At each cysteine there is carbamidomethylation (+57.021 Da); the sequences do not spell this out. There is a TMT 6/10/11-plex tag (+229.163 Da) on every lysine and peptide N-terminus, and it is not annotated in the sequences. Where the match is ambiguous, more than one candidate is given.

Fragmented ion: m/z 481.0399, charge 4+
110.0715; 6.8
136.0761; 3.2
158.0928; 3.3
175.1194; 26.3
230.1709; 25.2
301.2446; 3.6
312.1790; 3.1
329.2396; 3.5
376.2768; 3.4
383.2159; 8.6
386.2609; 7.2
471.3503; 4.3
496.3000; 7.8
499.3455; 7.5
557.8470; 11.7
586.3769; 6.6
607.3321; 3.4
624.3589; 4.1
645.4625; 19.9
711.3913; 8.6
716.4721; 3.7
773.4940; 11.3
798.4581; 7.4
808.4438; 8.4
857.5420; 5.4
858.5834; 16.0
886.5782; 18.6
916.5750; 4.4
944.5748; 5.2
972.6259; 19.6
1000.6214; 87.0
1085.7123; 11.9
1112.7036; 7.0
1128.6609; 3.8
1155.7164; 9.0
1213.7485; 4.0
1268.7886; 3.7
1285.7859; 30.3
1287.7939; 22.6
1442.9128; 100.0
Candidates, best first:
  KEGLNLPSQLAHR - 99%
Calculated monoisotopic mass: 1920.1311 Da
Explained intensity: 48%
From protein: Replication factor C subunit 3 (RFC3, P40938)
Explained peaks: imm H (110.0715); y1-NH3 (158.0928); y1 (175.1194); intact tag (230.1709); y2 (312.1790); y3 (383.2159); y4 (496.3000); y5-NH3 (607.3321); y5 (624.3589); y6 (711.3913); b2 (716.4721); b3 (773.4940); y7 (808.4438); a4 (858.5834); b4 (886.5782); a5 (972.6259); b5 (1000.6214)

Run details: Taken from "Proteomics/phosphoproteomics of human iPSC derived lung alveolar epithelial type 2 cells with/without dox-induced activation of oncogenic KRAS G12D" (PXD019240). Source organism: Homo sapiens. Conditions of this sample: strain: iPSC line with NKX2-1 GFP and SFTPC tdTomato reporters; material: iPSC-derived alveolar epithelial type 2 cells; genotype: doxycycline-inducible KRAS G12D in AAVS1; extract: whole proteome; tmt mix: doxycycline vs vehicle. The proteins had been digested by trypsin. Run on Q Exactive HF-X. Charge deconvolution was applied to those fragments whose charge was readable.